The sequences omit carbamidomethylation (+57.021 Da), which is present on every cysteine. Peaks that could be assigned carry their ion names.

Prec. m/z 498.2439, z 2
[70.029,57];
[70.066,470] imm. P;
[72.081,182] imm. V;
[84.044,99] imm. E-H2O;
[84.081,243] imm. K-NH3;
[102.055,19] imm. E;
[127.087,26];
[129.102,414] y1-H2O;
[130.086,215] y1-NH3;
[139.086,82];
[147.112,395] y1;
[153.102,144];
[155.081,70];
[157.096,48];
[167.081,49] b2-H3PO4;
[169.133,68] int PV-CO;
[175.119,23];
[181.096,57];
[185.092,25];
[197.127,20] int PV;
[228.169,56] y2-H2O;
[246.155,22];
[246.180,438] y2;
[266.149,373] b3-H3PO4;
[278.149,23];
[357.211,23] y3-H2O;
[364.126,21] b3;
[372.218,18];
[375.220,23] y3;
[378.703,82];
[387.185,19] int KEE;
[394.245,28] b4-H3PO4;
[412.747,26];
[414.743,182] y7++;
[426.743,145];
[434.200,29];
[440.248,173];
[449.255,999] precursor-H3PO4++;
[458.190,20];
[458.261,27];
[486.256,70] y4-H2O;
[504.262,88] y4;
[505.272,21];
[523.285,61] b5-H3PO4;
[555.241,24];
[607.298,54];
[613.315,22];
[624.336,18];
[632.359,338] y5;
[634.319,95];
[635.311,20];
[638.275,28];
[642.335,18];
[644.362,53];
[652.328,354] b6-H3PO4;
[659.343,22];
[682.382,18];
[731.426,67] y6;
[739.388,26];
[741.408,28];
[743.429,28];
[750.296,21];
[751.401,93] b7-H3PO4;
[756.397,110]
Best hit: S(+79.97)PVKEEVK - 99%
Modifications: phosphorylation on S1
Chemical formula: C40H71N10O17P
Precursor mass error: -0.4 ppm
Explained intensity: 76%
Measured neutral mass: 994.473 Da

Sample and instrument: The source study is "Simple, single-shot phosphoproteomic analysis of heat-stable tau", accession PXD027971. Species in the dataset: Macaca mulatta and Rattus norvegicus. The sample: material: dorsolateral prefrontal cortex; time: 28.6 years of age; age group: aged; extract: heat-stable fraction, TiO2 phosphopeptide enrichment. Cleavage enzyme: trypsin. The instrument in this experiment was Q Exactive.